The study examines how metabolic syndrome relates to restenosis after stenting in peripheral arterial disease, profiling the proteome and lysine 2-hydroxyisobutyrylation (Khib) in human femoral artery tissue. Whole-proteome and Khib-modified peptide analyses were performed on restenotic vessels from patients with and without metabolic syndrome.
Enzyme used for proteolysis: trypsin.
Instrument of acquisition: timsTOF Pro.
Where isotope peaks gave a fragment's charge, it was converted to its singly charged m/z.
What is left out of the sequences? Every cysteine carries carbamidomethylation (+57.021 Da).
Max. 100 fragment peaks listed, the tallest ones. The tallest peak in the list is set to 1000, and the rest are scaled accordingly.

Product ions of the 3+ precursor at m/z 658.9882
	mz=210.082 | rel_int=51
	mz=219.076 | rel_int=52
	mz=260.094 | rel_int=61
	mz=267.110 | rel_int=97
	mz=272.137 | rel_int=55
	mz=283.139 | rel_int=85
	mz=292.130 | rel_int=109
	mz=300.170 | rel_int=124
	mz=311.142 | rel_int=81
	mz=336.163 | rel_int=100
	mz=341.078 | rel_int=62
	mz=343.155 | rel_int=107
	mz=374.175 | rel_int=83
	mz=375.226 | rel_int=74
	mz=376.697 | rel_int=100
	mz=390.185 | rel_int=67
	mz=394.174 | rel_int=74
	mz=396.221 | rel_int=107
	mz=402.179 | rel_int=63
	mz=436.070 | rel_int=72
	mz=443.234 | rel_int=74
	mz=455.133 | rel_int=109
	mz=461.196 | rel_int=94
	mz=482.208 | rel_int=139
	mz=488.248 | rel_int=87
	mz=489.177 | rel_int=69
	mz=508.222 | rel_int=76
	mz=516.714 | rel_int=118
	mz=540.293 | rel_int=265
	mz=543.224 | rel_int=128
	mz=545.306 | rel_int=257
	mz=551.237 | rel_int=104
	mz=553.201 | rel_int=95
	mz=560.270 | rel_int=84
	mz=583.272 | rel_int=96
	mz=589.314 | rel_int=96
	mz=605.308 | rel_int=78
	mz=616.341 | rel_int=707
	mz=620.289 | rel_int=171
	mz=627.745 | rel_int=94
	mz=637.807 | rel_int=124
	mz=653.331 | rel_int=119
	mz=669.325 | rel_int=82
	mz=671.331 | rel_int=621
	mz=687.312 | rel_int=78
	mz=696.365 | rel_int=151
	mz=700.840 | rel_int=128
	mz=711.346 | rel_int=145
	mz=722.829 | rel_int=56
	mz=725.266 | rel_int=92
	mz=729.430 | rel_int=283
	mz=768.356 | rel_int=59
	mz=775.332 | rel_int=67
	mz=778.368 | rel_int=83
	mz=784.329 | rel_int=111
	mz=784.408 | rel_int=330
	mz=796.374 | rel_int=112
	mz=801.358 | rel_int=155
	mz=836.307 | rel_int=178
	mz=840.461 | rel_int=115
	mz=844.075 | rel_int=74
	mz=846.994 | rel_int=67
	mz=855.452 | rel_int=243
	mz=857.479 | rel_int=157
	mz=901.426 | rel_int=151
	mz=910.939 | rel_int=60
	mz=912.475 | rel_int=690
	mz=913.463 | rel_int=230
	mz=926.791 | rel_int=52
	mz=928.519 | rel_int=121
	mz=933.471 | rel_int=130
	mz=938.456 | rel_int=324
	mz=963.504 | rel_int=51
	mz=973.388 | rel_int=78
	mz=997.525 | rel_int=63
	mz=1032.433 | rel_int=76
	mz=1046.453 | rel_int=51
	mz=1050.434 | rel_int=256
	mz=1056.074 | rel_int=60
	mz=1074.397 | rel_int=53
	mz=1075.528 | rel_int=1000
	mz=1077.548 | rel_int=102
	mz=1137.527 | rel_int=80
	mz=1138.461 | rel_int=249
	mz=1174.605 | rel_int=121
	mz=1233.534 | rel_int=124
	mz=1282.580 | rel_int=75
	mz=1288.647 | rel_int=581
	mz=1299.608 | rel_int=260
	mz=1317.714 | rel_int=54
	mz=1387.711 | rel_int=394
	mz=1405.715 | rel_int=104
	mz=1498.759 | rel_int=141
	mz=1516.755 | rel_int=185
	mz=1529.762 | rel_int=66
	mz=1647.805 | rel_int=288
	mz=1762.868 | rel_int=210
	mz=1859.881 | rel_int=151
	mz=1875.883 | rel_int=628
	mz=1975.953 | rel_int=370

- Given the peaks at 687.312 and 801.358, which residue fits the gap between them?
  Gap 114.046: asparagine (N), residue mass 114.043.

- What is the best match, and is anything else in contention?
  VGGNMEVNVYGAIMHEVR (99%)

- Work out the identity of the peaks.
  1075.528 (y_9); 912.475 (y_8); 1875.883 (y_17); 671.331 (y_5); 1288.647 (y_11); 1387.711 (y_12); 784.408 (y_6); 938.456 (y_17(2+)); 1647.805 (y_14); 540.293 (y_4); 855.452 (y_7); 1516.755 (y_13); 801.358 (b_8); 901.426 (y_16-17(2+)); 1498.759 (y_13-18); 1174.605 (y_10); 784.329 (b_8-17); 292.130 (internal YGA); 336.163 (y_5(2+)); 267.110 (internal HE); 778.368 (b_15-17(2+)); 687.312 (b_7); 1046.453 (b_10-17)

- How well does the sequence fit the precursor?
  Expected m/z 658.9890; deviation -1.2 ppm.

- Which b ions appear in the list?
  b7 and b8.

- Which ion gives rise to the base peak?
  You are looking at y_9 at m/z 1075.528, which corresponds to the last 9 residues (YGAIMHEVR), charge 1+.